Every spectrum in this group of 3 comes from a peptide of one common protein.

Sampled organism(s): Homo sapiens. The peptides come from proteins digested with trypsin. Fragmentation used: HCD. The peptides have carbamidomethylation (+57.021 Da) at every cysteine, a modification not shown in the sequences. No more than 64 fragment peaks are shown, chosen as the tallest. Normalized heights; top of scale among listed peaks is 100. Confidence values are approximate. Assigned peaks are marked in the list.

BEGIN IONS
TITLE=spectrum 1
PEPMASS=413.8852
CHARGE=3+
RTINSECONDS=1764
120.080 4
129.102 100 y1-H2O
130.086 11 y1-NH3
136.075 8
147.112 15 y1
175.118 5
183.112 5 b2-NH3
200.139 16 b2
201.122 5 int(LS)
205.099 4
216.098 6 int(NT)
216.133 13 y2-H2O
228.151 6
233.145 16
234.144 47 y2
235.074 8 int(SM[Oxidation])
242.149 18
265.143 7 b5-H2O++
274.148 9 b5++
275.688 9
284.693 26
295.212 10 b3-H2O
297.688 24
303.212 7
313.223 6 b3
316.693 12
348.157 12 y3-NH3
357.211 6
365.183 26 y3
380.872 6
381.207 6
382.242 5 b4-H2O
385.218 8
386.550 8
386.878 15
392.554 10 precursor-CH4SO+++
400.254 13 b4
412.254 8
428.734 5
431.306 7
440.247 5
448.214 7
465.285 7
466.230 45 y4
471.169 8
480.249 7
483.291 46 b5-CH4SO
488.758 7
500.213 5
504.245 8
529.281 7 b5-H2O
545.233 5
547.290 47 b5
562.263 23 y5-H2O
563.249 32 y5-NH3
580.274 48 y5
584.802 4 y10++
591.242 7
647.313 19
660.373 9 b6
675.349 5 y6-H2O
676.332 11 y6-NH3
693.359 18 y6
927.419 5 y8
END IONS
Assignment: AKLSM[Oxidation]INTMSK 99%

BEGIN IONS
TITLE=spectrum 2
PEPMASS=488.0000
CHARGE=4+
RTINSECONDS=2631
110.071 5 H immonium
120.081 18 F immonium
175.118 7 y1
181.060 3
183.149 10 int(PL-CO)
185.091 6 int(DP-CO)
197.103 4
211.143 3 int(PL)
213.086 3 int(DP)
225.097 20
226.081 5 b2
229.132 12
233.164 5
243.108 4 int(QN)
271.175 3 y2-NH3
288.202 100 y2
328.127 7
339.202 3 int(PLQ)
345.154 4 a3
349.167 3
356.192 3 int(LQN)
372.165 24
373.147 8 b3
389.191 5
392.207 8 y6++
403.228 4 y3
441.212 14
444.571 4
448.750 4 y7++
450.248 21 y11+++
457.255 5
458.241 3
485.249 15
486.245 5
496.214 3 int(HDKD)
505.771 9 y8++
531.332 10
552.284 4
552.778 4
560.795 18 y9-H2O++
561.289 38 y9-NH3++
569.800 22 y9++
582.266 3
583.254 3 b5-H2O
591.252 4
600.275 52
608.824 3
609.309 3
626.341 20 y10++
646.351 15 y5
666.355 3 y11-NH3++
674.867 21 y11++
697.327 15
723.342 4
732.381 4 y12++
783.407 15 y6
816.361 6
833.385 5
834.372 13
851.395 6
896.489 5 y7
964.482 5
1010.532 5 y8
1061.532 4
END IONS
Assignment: [Gln->pyro-Glu]-QNFIDPLQNLHDKDLR 99%

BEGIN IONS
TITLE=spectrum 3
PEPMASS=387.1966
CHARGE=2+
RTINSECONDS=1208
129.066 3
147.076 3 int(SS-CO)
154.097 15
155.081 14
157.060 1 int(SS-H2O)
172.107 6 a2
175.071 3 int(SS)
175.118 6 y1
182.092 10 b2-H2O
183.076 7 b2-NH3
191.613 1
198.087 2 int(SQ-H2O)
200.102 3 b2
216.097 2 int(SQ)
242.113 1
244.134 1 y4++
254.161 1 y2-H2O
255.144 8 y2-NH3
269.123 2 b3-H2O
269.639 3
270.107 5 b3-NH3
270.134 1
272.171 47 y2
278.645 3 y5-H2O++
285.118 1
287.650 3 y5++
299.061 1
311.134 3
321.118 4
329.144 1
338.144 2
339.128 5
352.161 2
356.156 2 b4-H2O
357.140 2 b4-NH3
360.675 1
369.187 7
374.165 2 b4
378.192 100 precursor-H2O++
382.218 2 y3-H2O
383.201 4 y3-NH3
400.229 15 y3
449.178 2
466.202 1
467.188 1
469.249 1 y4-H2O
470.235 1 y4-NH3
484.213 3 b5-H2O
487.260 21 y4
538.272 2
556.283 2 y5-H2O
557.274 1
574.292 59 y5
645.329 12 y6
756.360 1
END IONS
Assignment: QASSQPR 99%

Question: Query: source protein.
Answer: Endophilin-A1 (SH3GL2, Q99962).

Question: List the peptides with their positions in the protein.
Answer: AKLSMINTMSK (66-76), QNFIDPLQNLHDKDLR (137-152), QASSQPR (246-252).

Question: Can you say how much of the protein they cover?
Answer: Covered residues: 34/352 (10%).